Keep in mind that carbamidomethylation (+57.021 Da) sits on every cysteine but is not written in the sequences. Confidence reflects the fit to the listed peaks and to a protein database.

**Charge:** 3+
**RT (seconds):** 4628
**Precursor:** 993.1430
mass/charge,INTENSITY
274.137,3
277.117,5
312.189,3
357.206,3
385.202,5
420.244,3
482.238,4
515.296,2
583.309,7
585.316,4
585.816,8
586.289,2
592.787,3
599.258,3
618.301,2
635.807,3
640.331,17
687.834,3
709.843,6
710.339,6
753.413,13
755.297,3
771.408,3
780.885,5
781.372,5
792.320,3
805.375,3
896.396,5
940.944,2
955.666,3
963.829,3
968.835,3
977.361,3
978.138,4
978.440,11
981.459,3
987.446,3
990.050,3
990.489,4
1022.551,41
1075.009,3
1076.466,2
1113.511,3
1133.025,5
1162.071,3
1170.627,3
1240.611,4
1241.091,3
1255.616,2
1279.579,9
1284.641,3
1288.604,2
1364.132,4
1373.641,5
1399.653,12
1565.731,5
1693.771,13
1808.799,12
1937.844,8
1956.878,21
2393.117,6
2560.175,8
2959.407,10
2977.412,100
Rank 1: EAIANSKDPEQSFFEDFPTALGYSVSK
Confidence in the match: 90%
Other contenders: none in contention
Molecular formula: C134H197N31O46
Monoisotopic mass: 2976.4029 Da
Mass error: +1.4 ppm
Share of listed intensity explained: 62%
Bond coverage: 12 of 26
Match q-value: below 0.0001
Measured neutral mass: 2976.407 Da
Stretches of unproven order: E1-A4, N5-S6, K7-D8, P9-S12, F14-E15, P18-A20, S24-K27
Ions assigned: 2977.41 parent, 1022.55 y10, 640.33 y6, 753.41 y7, 1693.77 b15, 1808.80 b16, 1399.65 b13-H2O, 978.44 b17²⁺, 1279.58 b23²⁺, 1937.84 b17-H2O, 583.31 y5, 780.89 y14²⁺, 896.40 b16-NH3²⁺, 385.20 b4, 1364.13 b25-NH3²⁺, 585.32 y11²⁺, 1075.01 y19²⁺, 420.24 y4, 635.81 b12²⁺, 274.14 internal SVS, 1284.64 y12, 586.29 b6, 1288.60 y23-NH3²⁺

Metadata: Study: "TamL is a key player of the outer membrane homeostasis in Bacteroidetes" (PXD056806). The sample was taken from Flavobacterium johnsoniae. Recorded for this sample: medium: CYE medium. Protease used: trypsin. These spectra were measured on timsTOF Pro.